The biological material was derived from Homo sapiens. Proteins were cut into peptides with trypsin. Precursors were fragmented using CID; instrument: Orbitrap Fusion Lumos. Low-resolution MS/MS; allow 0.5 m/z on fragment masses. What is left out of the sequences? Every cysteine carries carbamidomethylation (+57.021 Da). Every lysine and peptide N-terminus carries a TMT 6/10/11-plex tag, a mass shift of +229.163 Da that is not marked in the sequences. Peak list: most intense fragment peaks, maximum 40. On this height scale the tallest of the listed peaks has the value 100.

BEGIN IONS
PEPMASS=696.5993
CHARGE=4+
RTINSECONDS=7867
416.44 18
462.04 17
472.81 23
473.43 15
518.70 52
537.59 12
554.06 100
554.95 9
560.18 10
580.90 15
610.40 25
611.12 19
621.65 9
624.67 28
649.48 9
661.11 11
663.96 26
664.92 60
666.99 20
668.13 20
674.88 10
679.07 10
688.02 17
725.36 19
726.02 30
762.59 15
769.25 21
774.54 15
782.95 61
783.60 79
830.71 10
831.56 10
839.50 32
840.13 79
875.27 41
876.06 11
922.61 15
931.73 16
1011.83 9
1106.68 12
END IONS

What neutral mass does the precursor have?
Applying (m/z − 1.00728) × 4 yields 2782.368 Da.

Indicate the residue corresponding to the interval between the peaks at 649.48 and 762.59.
The gap comes to 113.11. The residue that fits is leucine or isoleucine (L/I), residue mass 113.08.

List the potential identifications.
QYQICLAIDDSSSMVDNHTK
Reliability: firm, 99%
Next best: none

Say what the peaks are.
554.06 (b7(2+) or y13-H2O(3+)); 782.95 (y12(2+)); 875.27 (y14(2+)); 839.50 (y13(2+)); 769.25 (b11(2+)); 668.13 (y10(2+) or b9(2+)); 725.36 (y11(2+) or b10(2+)); 931.73 (y15(2+)); 762.59 (b4); 580.90 (y8(2+)); 922.61 (b5 or y15-H2O(2+)); 1106.68 (b7); 560.18 (y13(3+)); 674.88 (y16(3+)); 649.48 (b3); 1011.83 (y16(2+))

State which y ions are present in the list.
y8, y12, y13, y14, y15 and y16.

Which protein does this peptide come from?
Midasin (MDN1, Q9NU22), residues 5382 to 5401.